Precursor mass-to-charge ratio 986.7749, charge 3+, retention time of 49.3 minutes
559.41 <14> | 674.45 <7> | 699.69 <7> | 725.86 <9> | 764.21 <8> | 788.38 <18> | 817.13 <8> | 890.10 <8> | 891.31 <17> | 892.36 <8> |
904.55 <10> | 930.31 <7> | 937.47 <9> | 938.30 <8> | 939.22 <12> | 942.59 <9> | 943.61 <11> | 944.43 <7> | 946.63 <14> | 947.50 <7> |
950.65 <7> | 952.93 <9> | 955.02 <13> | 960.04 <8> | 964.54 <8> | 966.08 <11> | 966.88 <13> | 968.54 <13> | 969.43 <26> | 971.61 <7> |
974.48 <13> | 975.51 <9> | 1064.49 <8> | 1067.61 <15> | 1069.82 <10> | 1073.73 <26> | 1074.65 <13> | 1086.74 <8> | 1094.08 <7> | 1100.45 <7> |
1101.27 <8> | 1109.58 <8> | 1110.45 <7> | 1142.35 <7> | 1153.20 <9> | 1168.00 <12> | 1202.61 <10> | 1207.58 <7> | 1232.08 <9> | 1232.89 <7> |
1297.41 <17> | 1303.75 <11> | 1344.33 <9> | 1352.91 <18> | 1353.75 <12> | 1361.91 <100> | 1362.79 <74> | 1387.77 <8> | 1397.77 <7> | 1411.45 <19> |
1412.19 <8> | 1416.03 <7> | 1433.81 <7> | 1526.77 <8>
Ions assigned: [(559.41, "y5+"), (674.45, "y6+ +D"), (904.55, "y8+ +TE"), (1067.61, "y9+ +Y"), (1397.77, "y12+ +SNE"), (699.69, "y12++"), (1526.77, "y13+ +E"), (764.21, "y13++"), (943.61, "y16++ +ETE"), (1297.41, "y21++"), (1361.91, "y22++ +E"), (1411.45, "y23++ +V"), (788.38, "b6+"), (974.48, "b7+ +W"), (1202.61, "b9+ +VE"), (1303.75, "b10+ +T"), (946.63, "b15++"), (937.47, "b15-H2O++"), (975.51, "b7+ isotope")]
Sequences that fit: {"HVEMYQWVETEESNEYTEDGQVKK": "almost certain, 99%"}
Modifications: none; Chemical formula: C128H188N32O47S; Matched intensity: 37%; Protein: Transmembrane protein 43 (Tmem43, Q5XIP9); Location: 118-141; Stretches of unproven order: M4-Q6, S13-E15, T17-E18, G20-K24

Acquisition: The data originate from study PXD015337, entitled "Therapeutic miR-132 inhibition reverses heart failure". Biological source: Rattus norvegicus. The sample: material: neonatal rat cardiomyocytes, membrane protein fraction. Digestion of the proteins employed trypsin. Instrument = Orbitrap Fusion Lumos. MS2 resolution: low (0.5 m/z tolerance).